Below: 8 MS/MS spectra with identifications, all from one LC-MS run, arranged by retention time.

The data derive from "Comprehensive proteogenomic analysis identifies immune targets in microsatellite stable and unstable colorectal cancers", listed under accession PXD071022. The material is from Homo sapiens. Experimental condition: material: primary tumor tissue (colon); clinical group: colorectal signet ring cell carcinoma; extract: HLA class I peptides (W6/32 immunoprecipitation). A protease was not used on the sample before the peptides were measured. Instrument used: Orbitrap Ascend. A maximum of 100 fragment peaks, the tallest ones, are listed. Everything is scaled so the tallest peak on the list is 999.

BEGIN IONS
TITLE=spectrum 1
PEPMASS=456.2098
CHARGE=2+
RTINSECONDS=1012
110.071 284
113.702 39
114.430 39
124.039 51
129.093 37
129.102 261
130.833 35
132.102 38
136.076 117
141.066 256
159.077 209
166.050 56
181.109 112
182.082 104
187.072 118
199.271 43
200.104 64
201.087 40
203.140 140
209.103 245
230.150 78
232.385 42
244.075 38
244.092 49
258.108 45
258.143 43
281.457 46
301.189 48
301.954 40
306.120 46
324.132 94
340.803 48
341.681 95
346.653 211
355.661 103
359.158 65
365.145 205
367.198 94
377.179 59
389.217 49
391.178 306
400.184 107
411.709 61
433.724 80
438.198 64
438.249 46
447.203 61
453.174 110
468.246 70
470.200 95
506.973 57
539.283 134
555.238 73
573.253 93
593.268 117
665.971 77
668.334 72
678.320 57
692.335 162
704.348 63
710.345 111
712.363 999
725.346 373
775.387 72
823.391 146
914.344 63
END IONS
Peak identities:
182.08: y1
367.20: y3
468.25: y4
539.28: y5
725.35: y7
187.07: b2
244.09: b3
159.08: a2
447.20: p-H2O 2+
136.08: immonium Y
Best match: GEGEATKGY [confident, 99%]
Likely co-fragmented peptide: HADEKEAL (2+), giving y1 132.10, y2 203.14, b2 209.10, b3 324.13, b4 453.17, y6 704.35, y7 775.39

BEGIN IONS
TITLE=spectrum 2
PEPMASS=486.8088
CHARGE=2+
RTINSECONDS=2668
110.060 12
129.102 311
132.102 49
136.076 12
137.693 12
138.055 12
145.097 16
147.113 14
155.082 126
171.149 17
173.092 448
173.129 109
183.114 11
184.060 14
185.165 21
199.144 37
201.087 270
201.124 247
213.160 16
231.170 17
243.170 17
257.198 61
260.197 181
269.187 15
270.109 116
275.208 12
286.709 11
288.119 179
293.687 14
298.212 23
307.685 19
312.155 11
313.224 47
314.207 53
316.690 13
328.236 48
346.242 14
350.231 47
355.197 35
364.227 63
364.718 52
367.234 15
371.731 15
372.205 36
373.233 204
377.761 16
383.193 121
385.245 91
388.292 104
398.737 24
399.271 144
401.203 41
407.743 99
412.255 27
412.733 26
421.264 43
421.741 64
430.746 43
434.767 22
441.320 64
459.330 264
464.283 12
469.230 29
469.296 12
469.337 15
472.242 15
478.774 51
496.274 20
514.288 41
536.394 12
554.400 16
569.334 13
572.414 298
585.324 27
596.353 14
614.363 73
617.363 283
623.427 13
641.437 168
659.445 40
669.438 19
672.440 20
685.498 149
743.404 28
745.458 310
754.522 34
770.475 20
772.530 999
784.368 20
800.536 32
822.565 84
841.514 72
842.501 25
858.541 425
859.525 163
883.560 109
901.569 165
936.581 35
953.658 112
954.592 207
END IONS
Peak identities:
132.10: y1
260.20: y2
388.29: y3
459.33: y4
572.41: y5
286.71: y5 2+
685.50: y6
772.53: y7
901.57: y8
201.09: b2
288.12: b3
401.20: b4
514.29: b5
585.32: b6
841.51: b8
421.26: b8 2+
243.17: y2-NH3
441.32: y4-H2O
754.52: y7-H2O
377.76: y7-H2O 2+
883.56: y8-H2O
270.11: b3-H2O
383.19: b4-H2O
496.27: b5-H2O
412.26: b8-H2O 2+
173.09: a2
173.13: SL-CO internal
183.11: SL-H2O internal
201.12: SL internal
257.20: KK internal
298.21: LIA internal
313.22: IAK internal
314.21: SLI internal
328.24: AKK internal
385.25: SLIA internal
Best match: AESLIAKKI [confident, 99%]

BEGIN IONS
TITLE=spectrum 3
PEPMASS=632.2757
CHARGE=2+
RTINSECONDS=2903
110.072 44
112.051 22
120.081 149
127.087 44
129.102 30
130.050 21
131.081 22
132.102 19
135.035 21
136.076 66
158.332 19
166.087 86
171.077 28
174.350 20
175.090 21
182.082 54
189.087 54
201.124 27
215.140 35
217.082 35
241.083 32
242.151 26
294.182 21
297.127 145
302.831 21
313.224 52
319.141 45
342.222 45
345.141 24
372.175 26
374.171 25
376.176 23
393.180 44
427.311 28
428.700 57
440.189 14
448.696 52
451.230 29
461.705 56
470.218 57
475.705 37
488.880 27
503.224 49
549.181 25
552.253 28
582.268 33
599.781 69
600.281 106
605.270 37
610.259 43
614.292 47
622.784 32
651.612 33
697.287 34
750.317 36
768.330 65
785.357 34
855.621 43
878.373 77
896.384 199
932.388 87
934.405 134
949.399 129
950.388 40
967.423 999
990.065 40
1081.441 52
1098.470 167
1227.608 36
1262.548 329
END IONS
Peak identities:
166.09: y1
297.13: y2
217.08: b2
345.14: b3
610.26: b5
697.29: b6
768.33: b7
896.38: b8
448.70: b8 2+
967.42: b9
1098.47: b10
750.32: b7-H2O
878.37: b8-H2O
950.39: b9-NH3
475.71: b9-NH3 2+
1081.44: b10-NH3
189.09: a2
582.27: a5
110.07: immonium H
120.08: immonium F
Best match: SEQQHSAQAMF [confident, 99%]

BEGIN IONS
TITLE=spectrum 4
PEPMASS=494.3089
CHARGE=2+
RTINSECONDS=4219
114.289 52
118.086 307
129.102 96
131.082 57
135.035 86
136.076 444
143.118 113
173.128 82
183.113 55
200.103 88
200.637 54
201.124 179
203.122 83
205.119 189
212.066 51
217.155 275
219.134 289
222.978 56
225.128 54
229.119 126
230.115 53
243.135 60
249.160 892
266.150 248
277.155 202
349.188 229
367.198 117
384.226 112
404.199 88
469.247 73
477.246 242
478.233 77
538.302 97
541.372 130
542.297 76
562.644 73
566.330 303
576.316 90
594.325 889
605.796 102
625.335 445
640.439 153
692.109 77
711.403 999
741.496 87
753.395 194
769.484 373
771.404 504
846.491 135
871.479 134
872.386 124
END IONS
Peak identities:
118.09: y1
219.13: y2
541.37: b5
640.44: b6
769.48: b7
201.12: y2-H2O
Best match: KISVIVETV [fairly confident, 90%]

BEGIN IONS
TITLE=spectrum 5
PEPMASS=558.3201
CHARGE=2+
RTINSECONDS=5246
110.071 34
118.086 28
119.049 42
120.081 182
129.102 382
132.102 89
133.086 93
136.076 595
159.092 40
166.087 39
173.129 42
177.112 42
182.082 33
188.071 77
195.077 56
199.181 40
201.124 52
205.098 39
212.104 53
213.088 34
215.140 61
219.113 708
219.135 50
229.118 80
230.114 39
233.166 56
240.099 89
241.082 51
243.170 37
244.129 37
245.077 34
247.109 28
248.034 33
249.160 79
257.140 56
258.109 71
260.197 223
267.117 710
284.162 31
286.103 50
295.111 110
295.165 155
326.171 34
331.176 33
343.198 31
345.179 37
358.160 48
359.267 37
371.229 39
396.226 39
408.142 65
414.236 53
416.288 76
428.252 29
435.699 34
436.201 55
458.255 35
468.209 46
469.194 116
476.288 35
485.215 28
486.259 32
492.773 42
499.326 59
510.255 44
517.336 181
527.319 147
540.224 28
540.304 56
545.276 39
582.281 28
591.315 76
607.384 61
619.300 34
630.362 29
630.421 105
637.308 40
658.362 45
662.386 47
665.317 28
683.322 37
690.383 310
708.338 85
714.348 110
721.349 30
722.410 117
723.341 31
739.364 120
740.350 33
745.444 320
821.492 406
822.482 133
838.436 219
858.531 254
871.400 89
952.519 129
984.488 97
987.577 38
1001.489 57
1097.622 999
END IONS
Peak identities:
132.10: y1
260.20: y2
359.27: y3
416.29: y4
517.34: y5
630.42: y6
745.44: y7
858.53: y8
987.58: y9
258.11: b2
492.77: b9 2+
243.17: y2-NH3
499.33: y5-H2O
240.10: b2-H2O
241.08: b2-NH3
468.21: b4-H2O
469.19: b4-NH3
582.28: b5-NH3
683.32: b6-NH3
739.36: b7-H2O
740.35: b7-NH3
838.44: b8-H2O
230.11: a2
343.20: a3
358.16: EID internal
371.23: LTGV internal
Best match: QEIDLTGVKL [confident, 99%]

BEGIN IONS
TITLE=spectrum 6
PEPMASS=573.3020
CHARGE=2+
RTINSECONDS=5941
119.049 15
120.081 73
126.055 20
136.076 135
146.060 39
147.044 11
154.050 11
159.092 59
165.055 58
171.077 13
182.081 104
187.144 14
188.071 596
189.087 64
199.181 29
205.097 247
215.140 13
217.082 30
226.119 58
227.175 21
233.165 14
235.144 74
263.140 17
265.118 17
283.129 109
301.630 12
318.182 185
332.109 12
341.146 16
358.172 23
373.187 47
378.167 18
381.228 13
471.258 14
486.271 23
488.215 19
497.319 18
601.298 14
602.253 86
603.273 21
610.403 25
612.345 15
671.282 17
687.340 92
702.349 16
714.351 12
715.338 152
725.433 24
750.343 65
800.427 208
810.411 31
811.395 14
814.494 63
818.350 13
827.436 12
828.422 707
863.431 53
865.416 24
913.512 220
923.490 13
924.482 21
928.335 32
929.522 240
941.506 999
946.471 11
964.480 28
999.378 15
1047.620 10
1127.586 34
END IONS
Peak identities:
205.10: y1
318.18: y2
814.49: y6
929.52: y7
217.08: b2
332.11: b3
602.25: b5
301.63: b5 2+
715.34: b6
358.17: b6 2+
828.42: b7
941.51: b8
471.26: b8 2+
810.41: b7-H2O
811.40: b7-NH3
923.49: b8-H2O
924.48: b8-NH3
189.09: a2
687.34: a6
800.43: a7
913.51: a8
199.18: IL-CO internal
227.18: IL internal
497.32: NRIL internal
159.09: immonium W
Best match: SEDNRILLW [confident, 99%]

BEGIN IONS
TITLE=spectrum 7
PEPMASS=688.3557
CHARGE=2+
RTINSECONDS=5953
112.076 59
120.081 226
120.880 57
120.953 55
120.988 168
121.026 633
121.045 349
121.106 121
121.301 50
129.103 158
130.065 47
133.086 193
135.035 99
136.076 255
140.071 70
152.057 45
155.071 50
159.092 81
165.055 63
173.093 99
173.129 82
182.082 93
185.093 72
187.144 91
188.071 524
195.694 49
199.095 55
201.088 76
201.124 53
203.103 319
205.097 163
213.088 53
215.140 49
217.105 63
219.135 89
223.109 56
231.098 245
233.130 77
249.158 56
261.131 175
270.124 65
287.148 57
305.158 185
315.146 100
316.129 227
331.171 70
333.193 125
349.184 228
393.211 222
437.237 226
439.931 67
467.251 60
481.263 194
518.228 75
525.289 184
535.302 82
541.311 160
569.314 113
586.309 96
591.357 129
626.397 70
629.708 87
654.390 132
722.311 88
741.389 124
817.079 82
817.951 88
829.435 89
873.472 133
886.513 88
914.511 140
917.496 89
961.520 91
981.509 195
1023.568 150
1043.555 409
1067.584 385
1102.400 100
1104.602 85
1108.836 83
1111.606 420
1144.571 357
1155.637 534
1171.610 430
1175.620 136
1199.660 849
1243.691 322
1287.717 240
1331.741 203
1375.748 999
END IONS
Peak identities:
205.10: y1
722.31: y5
1175.62: y9
201.09: b2
541.31: b5
654.39: b6
914.51: b8
1043.56: b9
1171.61: b10
586.31: b10 2+
315.15: y2-H2O
316.13: y2-NH3
173.09: a2
626.40: a6
886.51: a8
136.08: immonium Y
159.09: immonium W
Best match: AEALRLPYEQW [confident, 99%]

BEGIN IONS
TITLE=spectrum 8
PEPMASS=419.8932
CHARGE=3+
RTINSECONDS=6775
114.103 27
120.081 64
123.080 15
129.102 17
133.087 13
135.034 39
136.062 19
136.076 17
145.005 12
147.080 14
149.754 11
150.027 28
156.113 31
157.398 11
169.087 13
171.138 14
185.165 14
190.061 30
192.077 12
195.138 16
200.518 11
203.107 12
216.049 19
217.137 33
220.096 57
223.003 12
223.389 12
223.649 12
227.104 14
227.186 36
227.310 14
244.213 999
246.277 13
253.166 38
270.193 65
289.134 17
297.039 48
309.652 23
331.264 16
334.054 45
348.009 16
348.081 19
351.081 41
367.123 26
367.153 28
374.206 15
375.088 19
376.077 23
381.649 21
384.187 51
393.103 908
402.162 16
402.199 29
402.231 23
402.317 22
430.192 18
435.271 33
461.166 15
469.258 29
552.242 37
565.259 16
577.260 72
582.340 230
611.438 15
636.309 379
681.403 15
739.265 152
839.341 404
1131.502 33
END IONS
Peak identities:
469.26: y3
582.34: y4
681.40: y5
430.19: b4
577.26: b5
289.13: b5 2+
402.20: a4
120.08: immonium F
Best match: KEGDFVLRFF [fairly confident, 90%]